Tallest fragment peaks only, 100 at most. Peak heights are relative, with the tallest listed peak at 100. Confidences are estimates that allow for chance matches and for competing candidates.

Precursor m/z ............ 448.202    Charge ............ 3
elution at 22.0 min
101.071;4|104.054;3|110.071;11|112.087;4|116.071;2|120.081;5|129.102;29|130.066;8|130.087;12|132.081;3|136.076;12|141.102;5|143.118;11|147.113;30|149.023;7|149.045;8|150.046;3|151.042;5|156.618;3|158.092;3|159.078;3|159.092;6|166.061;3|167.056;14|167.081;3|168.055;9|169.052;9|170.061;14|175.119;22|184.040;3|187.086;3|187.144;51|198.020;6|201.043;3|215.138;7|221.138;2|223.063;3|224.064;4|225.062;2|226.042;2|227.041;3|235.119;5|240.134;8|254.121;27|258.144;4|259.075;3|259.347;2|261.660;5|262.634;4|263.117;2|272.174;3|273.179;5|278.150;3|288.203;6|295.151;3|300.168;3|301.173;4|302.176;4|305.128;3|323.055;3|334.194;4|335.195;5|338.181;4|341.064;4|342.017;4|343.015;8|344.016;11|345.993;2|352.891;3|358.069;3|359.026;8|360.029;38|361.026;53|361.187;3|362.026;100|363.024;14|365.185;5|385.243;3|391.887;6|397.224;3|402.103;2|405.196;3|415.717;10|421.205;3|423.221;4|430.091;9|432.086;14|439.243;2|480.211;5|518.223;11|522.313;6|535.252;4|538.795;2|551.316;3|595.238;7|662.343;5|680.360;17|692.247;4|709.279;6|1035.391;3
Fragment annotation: 147.113 = y1 +K | 278.150 = y2 +M | 365.185 = y3 +S | 480.211 = y4 +D | 595.238 = y5 +D | 709.279 = y6 +N | 258.144 = b2 +KE | 421.205 = b3 +Y | 535.252 = b4 +N | 129.102 = y1-H2O | 130.087 = y1-NH3 | 692.247 = y6-NH3 | 240.134 = b2-H2O | 518.223 = b4-NH3 | 104.054 = immonium M | 136.076 = immonium Y
Putative peptide: KEYNVNDDSMK - good
Cleavages seen: 9 of 10
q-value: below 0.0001
Protein's organism: Homo sapiens

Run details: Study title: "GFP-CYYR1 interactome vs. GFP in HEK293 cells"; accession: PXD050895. Taxon: Homo sapiens. Conditions of this sample: strain: HEK293; material: cell lysate; extract: GFP-Trap affinity pull-down. Digested with trypsin. The fragmentation method was HCD, and the measurements were made on Q Exactive HF-X.